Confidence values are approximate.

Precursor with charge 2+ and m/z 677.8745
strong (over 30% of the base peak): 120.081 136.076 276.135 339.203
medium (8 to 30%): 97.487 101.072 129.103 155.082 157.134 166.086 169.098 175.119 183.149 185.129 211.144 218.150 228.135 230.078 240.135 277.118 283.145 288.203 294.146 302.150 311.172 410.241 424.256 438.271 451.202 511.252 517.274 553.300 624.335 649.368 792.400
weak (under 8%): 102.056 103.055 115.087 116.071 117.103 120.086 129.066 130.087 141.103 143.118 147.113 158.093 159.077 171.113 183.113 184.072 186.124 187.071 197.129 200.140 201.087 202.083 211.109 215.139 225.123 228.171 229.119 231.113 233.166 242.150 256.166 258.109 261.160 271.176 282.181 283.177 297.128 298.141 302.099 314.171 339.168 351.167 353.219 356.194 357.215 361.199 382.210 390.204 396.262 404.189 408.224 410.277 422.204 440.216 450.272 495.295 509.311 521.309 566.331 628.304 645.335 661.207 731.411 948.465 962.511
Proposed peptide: LAEPAAAPLQVQF
P(correct): 90%
PTMs: none
Chemical formula: C63H99N15O18
Theoretical neutral mass: 1353.7293 Da
Precursor mass error: +3.8 ppm
Intensity explained: 41%
Backbone bonds with an ion: 6 of 12
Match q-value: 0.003
Precursor neutral mass: 1353.734 Da
Termini: one end was not made by the enzyme
Fragment ions: 101.072 is immonium Q, 102.056 is immonium E, 120.081 is immonium F, 157.134 is a2, 166.086 is y1, 185.129 is b2, 240.135 is int PAA, 276.135 is y2-H2O, 277.118 is y2-NH3, 282.181 is int APL, 294.146 is y2, 298.141 is int AEP, 311.172 is int PAAA, 314.171 is b3, 339.203 is int PLQ, 353.219 is int AAPL, 356.194 is int QVQ, 408.224 is int PAAAP, 410.241 is int APLQ, 438.271 is int PLQV, 521.309 is int PAAAPL, 553.300 is b6, 566.331 is int PLQVQ, 624.335 is b7, 731.411 is y6

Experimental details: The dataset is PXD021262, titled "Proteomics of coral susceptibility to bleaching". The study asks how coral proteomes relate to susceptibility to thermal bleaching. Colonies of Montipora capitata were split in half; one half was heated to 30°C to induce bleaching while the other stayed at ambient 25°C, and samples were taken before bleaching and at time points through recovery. Conditions of this sample: organism: Montipora capitata; material: coral tissue and skeletal matrix. Proteins were proteolysed with trypsin. MS2 spectra: HCD, acquired on Q Exactive.